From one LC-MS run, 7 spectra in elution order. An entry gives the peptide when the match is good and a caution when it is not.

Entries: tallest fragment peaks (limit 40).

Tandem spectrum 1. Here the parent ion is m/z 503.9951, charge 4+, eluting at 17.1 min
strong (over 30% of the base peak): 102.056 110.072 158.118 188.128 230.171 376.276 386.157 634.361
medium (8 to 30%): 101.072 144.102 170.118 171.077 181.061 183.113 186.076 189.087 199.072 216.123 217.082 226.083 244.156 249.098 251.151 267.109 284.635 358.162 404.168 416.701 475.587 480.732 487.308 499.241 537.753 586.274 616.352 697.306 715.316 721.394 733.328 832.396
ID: EHHLSEVQNM[+15.9949]ASEEK[+229.1629] - 99%
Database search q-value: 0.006
Labelled peaks: 376.276: y1+ +K[+229.1629], 634.361: y3+ +EE, 721.394: y4+ +S, 267.109: b2+ +EH, 404.168: b3+ +H, 733.328: b6+ +LSE, 832.396: b7+ +V, 416.701: b7++, 480.732: b8++ +Q, 537.753: b9++ +N, 487.308: y2-H2O+, 244.156: y2-H2O++, 616.352: y3-H2O+, 249.098: b2-H2O+, 386.157: b3-H2O+, 499.241: b4-H2O+, 586.274: b5-H2O+, 715.316: b6-H2O+, 358.162: b6-H2O++, 102.056: a1+, 189.087: internal SE-CO, 199.072: internal SE-H2O, 217.082: internal SE, 251.151: internal HL, 101.072: immonium Q, 110.072: immonium H, 230.171: whole tag

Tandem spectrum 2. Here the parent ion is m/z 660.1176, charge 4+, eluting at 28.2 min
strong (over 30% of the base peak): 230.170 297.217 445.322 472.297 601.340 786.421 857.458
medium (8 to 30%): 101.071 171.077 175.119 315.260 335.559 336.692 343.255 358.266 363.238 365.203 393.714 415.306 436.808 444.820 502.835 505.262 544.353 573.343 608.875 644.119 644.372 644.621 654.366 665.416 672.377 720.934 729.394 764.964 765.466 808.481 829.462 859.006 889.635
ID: [+229.1629]-LEEAGGATSAQIEM[+15.9949]N[+0.9840]K[+229.1629]K[+229.1629]R - 99%
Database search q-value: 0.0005
Labelled peaks: 175.119: y1+ +R, 889.635: y3+ +K[+229.1629]K[+229.1629], 445.322: y3++, 297.217: y3+++, 502.835: y4++ +N[+0.9840], 335.559: y4+++, 343.255: b1+ +[+229.1629]-L, 472.297: b2+ +E, 601.340: b3+ +E, 672.377: b4+ +A, 729.394: b5+ +G, 786.421: b6+ +G, 857.458: b7+ +A, 436.808: y3-NH3++, 654.366: b4-H2O+, 315.260: a1+, 573.343: a3+, 829.462: a7+, 644.119: parent-CH4SO++++, 101.071: immonium Q, 230.170: whole tag, 644.372: parent-CH4SO++++ 13C, 644.621: parent-CH4SO++++ 13C2

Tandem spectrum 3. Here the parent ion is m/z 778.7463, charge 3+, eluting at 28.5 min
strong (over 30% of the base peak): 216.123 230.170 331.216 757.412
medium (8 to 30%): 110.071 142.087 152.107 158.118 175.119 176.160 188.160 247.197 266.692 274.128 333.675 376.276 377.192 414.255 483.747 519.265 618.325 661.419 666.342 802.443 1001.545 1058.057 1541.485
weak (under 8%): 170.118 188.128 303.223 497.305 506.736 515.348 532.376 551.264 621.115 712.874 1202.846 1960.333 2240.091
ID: [+229.1629]-TM[+15.9949]HDSVNALTLEDEK[+229.1629]R selected as M+1 - 70%; [+229.1629]-TMH[+15.9949]DSVNALTLEDEK[+229.1629]R selected as M+1 - 5%
Too few site-determining ions to place the modification firmly.
Labelled peaks, taking the likeliest candidate: 175.119: y1+ +R, 532.376: y2+ +K[+229.1629], 266.692: y2++, 661.419: y3+ +E, 802.443: y12++, 331.216: b1+ +[+229.1629]-T, 551.264: b8++, 515.348: y2-NH3+, 1001.545: y6-NH3+, 414.255: b2-CH4SO+, 666.342: b4-CH4SO+, 506.736: b7-H2O++, 303.223: a1+, 110.071: immonium H, 230.170: whole tag

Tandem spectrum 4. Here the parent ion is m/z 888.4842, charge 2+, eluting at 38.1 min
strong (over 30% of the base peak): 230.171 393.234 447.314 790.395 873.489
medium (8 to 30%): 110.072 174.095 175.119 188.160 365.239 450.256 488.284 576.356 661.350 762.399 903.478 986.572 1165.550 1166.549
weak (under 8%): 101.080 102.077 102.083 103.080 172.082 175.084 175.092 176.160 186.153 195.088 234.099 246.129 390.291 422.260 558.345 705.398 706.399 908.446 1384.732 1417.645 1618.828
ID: none found

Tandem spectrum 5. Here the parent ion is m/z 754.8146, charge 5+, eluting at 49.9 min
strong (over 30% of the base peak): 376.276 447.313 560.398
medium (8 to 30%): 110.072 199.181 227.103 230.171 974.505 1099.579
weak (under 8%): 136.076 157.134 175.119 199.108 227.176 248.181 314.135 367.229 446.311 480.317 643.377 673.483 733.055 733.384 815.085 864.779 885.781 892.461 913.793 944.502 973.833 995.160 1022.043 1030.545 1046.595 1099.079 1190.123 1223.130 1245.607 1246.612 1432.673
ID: [+229.1629]-HLYTEAWDADK[+229.1629]ASIHVM[+15.9949]PDTPEILLAK[+229.1629] selected as M+2 - 80%; [+229.1629]-HLYTEAWDADK[+229.1629]ASIHVMP[+15.9949]DTPEILLAK[+229.1629] selected as M+2 - 10%; [+229.1629]-HLYTEAWDADK[+229.1629]ASIHVMPDTP[+15.9949]EILLAK[+229.1629] selected as M+2 - 10%
Too few site-determining ions to place the modification firmly.
Labelled peaks, taking the likeliest candidate: 376.276: y1+ +K[+229.1629], 447.313: y2+ +A, 560.398: y3+ +L, 673.483: y4+ +L, 367.229: b1+ +[+229.1629]-H, 480.317: b2+ +L, 643.377: b3+ +Y, 944.502: b6+ +TEA, 1245.607: b8+ +WD, 1030.545: b14++, 1099.079: b15++ +H, 733.055: b15+++, 815.085: b17+++ +VM[+15.9949], 885.781: b19+++ +PD, 1022.043: b14-NH3++, 199.108: internal TP, 199.181: internal IL-CO, 227.103: internal PE, 227.176: internal IL, 314.135: internal PDT, 110.072: immonium H, 136.076: immonium Y, 230.171: whole tag, 733.384: b15+++ 13C, 1099.579: b15++ 13C, 1246.612: b8+ 13C

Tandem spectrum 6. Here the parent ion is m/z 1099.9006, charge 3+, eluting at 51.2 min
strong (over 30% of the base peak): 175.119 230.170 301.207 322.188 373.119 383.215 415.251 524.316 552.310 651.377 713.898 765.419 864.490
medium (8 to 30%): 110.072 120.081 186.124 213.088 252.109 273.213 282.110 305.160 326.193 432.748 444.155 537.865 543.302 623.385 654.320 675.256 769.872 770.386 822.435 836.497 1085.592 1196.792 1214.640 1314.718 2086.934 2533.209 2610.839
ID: [+229.1629]-ANHVNVPDC[+57.0215]AFTVTDLVEGGK[+229.1629]YEFR selected as M+1 - 99%
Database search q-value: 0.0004
Labelled peaks: 175.119: y1+ +R, 322.188: y2+ +F, 1085.592: y7+, 543.302: y7++, 1214.640: y8+ +E, 713.898: y10++ +LV, 301.207: b1+ +[+229.1629]-A, 415.251: b2+ +N, 552.310: b3+ +H, 651.377: b4+ +V, 326.193: b4++, 765.419: b5+ +N, 383.215: b5++, 864.490: b6+ +V, 432.748: b6++, 654.320: b10++, 305.160: y2-NH3+, 769.872: b12-NH3++, 273.213: a1+, 524.316: a3+, 623.385: a4+, 836.497: a6+, 213.088: internal PD, 252.109: internal NH, 373.119: internal PDC[+57.0215], 444.155: internal PDC[+57.0215]A, 110.072: immonium H, 120.081: immonium F, 230.170: whole tag

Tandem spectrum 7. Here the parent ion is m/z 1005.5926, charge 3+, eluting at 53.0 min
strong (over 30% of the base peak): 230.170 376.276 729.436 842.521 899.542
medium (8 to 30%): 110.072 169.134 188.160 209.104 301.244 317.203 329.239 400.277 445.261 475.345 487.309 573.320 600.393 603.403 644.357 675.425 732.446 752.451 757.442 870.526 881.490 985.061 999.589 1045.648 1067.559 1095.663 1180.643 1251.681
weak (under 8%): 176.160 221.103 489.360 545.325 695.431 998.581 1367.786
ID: [+229.1629]-SQQALLQGQLAEK[+229.1629]DSLIENLK[+229.1629] selected as M+1 - 99%
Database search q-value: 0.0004
Labelled peaks: 376.276: y1+ +K[+229.1629], 489.360: y2+ +L, 603.403: y3+ +N, 732.446: y4+ +E, 1045.648: y7+ +SLI, 317.203: b1+ +[+229.1629]-S, 445.261: b2+ +Q, 573.320: b3+ +Q, 644.357: b4+ +A, 757.442: b5+ +L, 870.526: b6+ +L, 998.581: b7+ +Q, 1367.786: b11+, 985.061: b14++ +EK[+229.1629]D, 545.325: a3+, 999.589: parent-NH3+++, 230.170: whole tag

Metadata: The sample under study is from Mus musculus. Recorded for this sample: strain: C57BL/6 background; material: tibialis anterior muscle; health: mixed: healthy and Duchenne muscular dystrophy models; time: 80 weeks of age; multiplexed genotypes: wild type, mdx, mdx52 (3 mice each); fraction: IEF fraction 70. The protease used was trypsin. Instrument used: Q Exactive. Fragmentation used: HCD.